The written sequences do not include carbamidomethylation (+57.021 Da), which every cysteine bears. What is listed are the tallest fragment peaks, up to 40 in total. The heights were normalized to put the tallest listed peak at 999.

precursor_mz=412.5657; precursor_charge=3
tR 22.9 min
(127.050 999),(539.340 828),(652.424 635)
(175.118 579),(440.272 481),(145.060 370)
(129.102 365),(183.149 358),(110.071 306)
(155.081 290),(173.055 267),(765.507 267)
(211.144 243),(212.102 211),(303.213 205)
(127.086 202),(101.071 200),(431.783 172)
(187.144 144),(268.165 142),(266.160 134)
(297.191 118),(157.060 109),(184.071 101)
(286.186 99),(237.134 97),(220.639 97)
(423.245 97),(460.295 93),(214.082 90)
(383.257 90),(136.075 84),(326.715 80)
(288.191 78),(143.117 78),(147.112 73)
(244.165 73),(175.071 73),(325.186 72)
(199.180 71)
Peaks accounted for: y_4 (539.340) | y_5 (652.424) | y_1 (175.118) | y_3 (440.272) | a_2 (145.060) | int. PL-CO (183.149) | Imm-H (110.071) | int. GP (155.081) | b_2 (173.055) | y_6 (765.507) | int. PL (211.144) | int. GGP (212.102) | y_2 (303.213) | int. GP-CO (127.086) | y_7^2+ (431.783) | int. GPL (268.165) | int. HK (266.160) | y_2-NH3 (286.186) | int. VH (237.134) | y_3^2+ (220.639) | y_3-NH3 (423.245) | y_8^2+ (460.295) | y_6^2+ (383.257) | y_5^2+ (326.715) | int. GGPL (325.186)
Call: GDSGGPLIVHKR [near certain, 99%]
Modifications: none
Formula: C53H90N18O16
Error: -2.4 ppm
Intensity explained: 71%
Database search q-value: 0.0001
From protein: Complement factor B (CFB, P00751)
Residues: 697-708
Species: Homo sapiens
Observed mass: 1234.675 Da
Stretches of unproven order: G1-D2, S3-G4

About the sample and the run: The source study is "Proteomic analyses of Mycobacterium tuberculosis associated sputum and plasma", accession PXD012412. Organisms in this study: Mycobacterium tuberculosis and Homo sapiens. Proteomic survey of sputum and blood plasma from people with active tuberculosis, latent tuberculosis and healthy individuals, aiming to find biomarkers that distinguish infection outcomes. Sample details: material: blood plasma; extract: FASP tryptic digest. The enzyme used for digestion was trypsin. Fragmentation: HCD; instrument: Q Exactive.